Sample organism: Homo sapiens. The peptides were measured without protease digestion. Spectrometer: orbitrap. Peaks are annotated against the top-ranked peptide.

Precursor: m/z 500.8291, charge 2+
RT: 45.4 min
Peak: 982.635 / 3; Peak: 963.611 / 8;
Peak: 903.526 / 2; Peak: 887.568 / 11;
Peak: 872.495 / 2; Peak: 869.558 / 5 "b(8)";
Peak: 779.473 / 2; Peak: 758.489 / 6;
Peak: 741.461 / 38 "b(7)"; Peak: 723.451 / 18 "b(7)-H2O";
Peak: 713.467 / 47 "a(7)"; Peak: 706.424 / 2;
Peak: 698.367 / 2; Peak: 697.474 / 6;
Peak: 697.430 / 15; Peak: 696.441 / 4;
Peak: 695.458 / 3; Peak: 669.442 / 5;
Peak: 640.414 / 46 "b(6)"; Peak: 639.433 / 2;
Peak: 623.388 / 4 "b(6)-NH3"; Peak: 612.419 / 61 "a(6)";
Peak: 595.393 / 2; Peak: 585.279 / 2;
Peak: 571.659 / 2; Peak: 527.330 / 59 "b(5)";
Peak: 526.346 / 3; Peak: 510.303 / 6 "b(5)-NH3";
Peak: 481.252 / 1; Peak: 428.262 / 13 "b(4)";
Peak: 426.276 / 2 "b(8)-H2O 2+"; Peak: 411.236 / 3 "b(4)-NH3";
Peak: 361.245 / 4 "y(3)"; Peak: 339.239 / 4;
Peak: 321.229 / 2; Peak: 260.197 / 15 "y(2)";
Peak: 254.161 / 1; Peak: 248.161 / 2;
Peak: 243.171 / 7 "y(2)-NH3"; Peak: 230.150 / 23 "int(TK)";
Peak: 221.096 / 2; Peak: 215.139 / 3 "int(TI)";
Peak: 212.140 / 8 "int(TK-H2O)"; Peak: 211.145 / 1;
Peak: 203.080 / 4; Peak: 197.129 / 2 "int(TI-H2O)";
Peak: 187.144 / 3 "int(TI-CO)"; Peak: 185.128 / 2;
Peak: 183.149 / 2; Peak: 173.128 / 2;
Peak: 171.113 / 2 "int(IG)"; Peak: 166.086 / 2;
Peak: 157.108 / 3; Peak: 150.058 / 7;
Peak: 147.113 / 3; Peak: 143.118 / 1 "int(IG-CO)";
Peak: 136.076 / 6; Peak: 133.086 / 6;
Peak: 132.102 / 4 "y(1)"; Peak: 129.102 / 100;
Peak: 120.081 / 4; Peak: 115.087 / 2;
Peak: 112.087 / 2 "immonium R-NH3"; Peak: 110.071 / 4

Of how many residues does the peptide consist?
It has 9 residues.

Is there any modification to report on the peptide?
No modification to report.

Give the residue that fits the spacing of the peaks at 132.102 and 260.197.
The match is lysine (K): gap 128.095, residue mass 128.095.

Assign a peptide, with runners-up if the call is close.
RTIGVITKL, very strong